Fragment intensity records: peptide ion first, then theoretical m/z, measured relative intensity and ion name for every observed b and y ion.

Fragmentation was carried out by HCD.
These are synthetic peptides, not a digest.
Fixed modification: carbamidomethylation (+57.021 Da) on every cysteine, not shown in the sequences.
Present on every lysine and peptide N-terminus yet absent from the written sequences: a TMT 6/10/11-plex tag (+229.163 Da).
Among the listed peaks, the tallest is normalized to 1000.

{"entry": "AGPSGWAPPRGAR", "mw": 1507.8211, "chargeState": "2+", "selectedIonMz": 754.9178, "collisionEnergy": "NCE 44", "peaks": [[175.119,480,"y1+"],[246.156,60,"y2+"],[301.207,1000,"b1+"],[303.178,290,"y3+"],[327.196,30,"y6++"],[358.229,600,"b2+"],[542.314,160,"b4+"],[556.331,20,"y5+"],[599.335,480,"b5+"],[603.833,70,"b10++"],[604.818,40,"y12++"],[632.343,30,"b11++"],[653.384,160,"y6+"],[667.862,30,"b12++"],[724.421,60,"y7+"],[785.414,480,"b6+"],[856.451,380,"b7+"],[967.522,20,"y9+"],[1151.607,20,"y11+"],[1208.628,20,"y12+"],[1263.680,30,"b11+"]]}

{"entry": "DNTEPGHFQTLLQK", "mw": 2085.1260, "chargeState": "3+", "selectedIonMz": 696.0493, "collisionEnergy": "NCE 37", "peaks": [[345.197,100,"b1+"],[376.276,500,"y1+"],[459.240,90,"b2+"],[490.735,810,"b7++"],[504.334,610,"y2+"],[560.288,190,"b3+"],[564.270,220,"b8++"],[617.418,580,"y3+"],[622.372,30,"y8++"],[628.299,240,"b9++"],[678.823,80,"b10++"],[689.330,1000,"b4+"],[699.409,40,"y10++"],[730.502,290,"y4+"],[735.365,30,"b11++"],[786.383,80,"b5+"],[831.550,310,"y5+"],[843.405,770,"b6+"],[959.609,170,"y6+"],[980.464,110,"b7+"],[1106.677,110,"y7+"],[1127.532,20,"b8+"]]}

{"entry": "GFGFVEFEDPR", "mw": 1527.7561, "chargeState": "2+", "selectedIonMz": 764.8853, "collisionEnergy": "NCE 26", "peaks": [[175.119,10,"y1+"],[272.172,1000,"y2+"],[434.260,10,"b2+"],[737.418,20,"b5+"],[866.461,30,"b6+"],[1142.572,20,"b8+"],[1257.599,750,"b9+"]]}

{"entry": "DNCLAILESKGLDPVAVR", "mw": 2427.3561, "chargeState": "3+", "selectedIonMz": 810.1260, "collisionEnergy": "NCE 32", "peaks": [[175.119,110,"y1+"],[274.187,10,"y2+"],[345.197,40,"b1+"],[459.240,20,"b2+"],[541.346,1000,"y5+"],[592.372,10,"y9++"],[619.271,30,"b3+"],[635.888,90,"y10++"],[656.373,10,"y6+"],[700.409,30,"y11++"],[732.355,30,"b4+"],[756.951,30,"y12++"],[801.950,70,"b10++"],[803.392,90,"b5+"],[813.493,20,"y13++"],[826.478,30,"y8+"],[830.461,20,"b11++"],[849.012,20,"y14++"],[887.003,30,"b12++"],[916.476,50,"b6+"],[944.516,830,"b13++"],[1029.560,20,"b7+"],[1042.590,40,"y17++"],[1078.095,30,"b16++"],[1127.630,30,"b17++"],[1158.603,20,"b8+"]]}

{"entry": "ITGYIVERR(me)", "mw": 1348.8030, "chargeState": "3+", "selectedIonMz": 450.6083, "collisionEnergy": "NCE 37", "peaks": [[173.121,400,"y2++"],[189.135,670,"y1+"],[237.643,10,"y3++"],[287.177,80,"y4++"],[343.254,190,"b1+"],[343.719,60,"y5++"],[345.236,120,"y2+"],[425.251,40,"y6++"],[444.302,180,"b2+"],[453.761,60,"y7++"],[474.278,80,"y3+"],[501.323,1000,"b3+"],[504.285,360,"y8++"],[573.347,150,"y4+"],[581.345,40,"b8++"],[664.387,860,"b4+"],[686.431,30,"y5+"],[777.471,220,"b5+"],[876.539,40,"b6+"],[906.516,30,"y7+"],[1005.582,60,"b7+"],[1007.563,70,"y8+"]]}

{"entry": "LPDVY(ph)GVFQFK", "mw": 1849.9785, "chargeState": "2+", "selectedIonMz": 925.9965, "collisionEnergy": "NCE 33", "peaks": [[343.254,1000,"b1+"],[376.276,260,"y1+"],[440.307,20,"b2+"],[523.344,170,"y2+"],[555.334,320,"b3+"],[651.403,120,"y3+"],[654.402,70,"b4+"],[754.873,150,"y10++"],[798.471,160,"y4+"],[897.432,30,"b5+"],[954.561,70,"y6+"],[1053.522,40,"b7+"],[1197.591,60,"y7+"],[1200.590,20,"b8+"],[1296.659,130,"y8+"],[1328.649,20,"b9+"],[1475.717,30,"b10+"],[1508.739,370,"y10+"]]}

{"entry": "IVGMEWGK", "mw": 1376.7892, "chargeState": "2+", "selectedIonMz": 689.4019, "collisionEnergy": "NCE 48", "peaks": [[343.254,1000,"b1+"],[376.276,220,"y1+"],[433.297,350,"y2+"],[442.323,260,"b2+"],[499.344,430,"b3+"],[619.377,160,"y3+"],[630.385,150,"b4+"],[748.419,50,"y4+"],[759.427,110,"b5+"],[879.460,20,"y5+"],[936.481,50,"y6+"],[1035.549,20,"y7+"]]}

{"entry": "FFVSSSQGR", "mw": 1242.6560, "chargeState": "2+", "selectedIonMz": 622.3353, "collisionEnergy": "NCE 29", "peaks": [[175.119,270,"y1+"],[232.140,40,"y2+"],[360.199,30,"y3+"],[377.239,750,"b1+"],[447.231,30,"y4+"],[524.307,490,"b2+"],[534.263,110,"y5+"],[621.295,520,"y6+"],[623.375,560,"b3+"],[710.407,320,"b4+"],[720.363,370,"y7+"],[797.440,250,"b5+"],[867.432,1000,"y8+"],[884.472,260,"b6+"],[1012.530,270,"b7+"],[1069.552,240,"b8+"]]}

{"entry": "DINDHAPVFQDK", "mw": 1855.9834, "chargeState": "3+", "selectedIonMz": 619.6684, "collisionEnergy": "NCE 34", "peaks": [[310.184,20,"y3++"],[345.197,90,"b1+"],[376.276,450,"y1+"],[383.718,50,"y4++"],[412.709,1000,"b5++"],[448.227,560,"b6++"],[458.281,50,"b2+"],[481.779,290,"y6++"],[491.303,320,"y2+"],[496.754,80,"b7++"],[517.298,30,"y7++"],[546.288,110,"b8++"],[572.324,80,"b3+"],[619.361,300,"y3+"],[687.351,780,"b4+"],[766.430,460,"y4+"],[824.410,230,"b5+"],[865.498,90,"y5+"],[895.447,190,"b6+"],[962.551,370,"y6+"],[1033.588,30,"y7+"]]}

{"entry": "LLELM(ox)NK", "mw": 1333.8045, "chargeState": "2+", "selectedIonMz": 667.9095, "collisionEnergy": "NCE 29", "peaks": [[343.254,1000,"b1+"],[376.276,270,"y1+"],[456.338,570,"b2+"],[490.319,260,"y2+"],[585.381,890,"b3+"],[637.354,220,"y3+"],[698.465,420,"b4+"],[750.438,360,"y4+"],[845.500,180,"b5+"],[879.481,390,"y5+"],[959.543,80,"b6+"],[992.565,560,"y6+"]]}

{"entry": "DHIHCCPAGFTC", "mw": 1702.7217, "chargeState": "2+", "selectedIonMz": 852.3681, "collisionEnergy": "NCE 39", "peaks": [[179.048,320,"y1+"],[280.096,210,"y2+"],[345.197,670,"b1+"],[482.256,1000,"b2+"],[526.734,270,"b6++"],[575.260,50,"b7++"],[595.340,750,"b3+"],[610.779,80,"b8++"],[639.289,80,"b9++"],[652.276,40,"y6+"],[732.399,220,"b4+"],[892.430,80,"b5+"],[1052.460,20,"b6+"]]}